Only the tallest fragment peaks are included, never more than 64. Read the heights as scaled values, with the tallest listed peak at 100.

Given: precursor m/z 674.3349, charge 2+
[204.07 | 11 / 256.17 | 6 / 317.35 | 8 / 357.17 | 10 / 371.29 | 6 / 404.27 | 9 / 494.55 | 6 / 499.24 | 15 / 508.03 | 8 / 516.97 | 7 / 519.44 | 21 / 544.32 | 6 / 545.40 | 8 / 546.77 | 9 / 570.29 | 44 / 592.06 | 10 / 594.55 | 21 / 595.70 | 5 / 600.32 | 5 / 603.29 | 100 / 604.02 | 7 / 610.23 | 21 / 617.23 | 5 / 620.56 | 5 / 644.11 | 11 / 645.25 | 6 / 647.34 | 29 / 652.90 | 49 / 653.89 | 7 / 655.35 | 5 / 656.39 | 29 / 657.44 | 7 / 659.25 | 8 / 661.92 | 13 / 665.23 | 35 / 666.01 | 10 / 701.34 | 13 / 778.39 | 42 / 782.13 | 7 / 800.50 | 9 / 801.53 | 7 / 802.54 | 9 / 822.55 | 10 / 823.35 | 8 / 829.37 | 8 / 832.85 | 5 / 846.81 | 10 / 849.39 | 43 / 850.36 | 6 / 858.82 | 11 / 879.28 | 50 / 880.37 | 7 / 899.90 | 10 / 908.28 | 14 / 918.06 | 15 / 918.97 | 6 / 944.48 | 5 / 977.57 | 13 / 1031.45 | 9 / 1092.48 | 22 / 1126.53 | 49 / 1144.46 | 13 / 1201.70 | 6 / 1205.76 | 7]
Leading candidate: [Carbamyl]-VLDQAMQDSIGK [90%]
Mods: carbamylation on the N-terminus
Molecular formula: C55H94N16O21S
Monoisotopic mass: 1346.6500 Da
Precursor error: +3.9 ppm
Explained intensity: 53%
Backbone bonds with an ion: 11 of 11
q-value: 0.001
Precursor neutral mass: 1346.655 Da
Order not shown by the fragments: none
Fragment annotation:
  204.07 y2
  256.17 b2
  317.35 y3
  371.29 b3
  404.27 y4
  499.24 b4
  519.44 y5
  546.77 y10^2
  570.29 b5
  603.29 y11^2
  647.34 y6
  665.23 precursor-H2O^2
  701.34 b6
  778.39 y7
  829.37 b7
  849.39 y8
  850.36 y8 13C
  944.48 b8
  977.57 y9
  1031.45 b9
  1092.48 y10
  1126.53 b10-H2O
  1144.46 b10
  1201.70 b11

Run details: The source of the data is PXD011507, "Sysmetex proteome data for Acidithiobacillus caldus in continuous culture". The sample was taken from Acidithiobacillus caldus. Experimental condition: strain: DSM 8584; genome: GCF_000175575.2; setting: axenic continuous culture, 38 °C; medium: Mackintosh basal salt medium with 5 mM potassium tetrathionate, pH 2.0. The protease here was trypsin. Instrument = LTQ Orbitrap Elite; fragmentation = CID. Fragment tolerance: 0.5 m/z.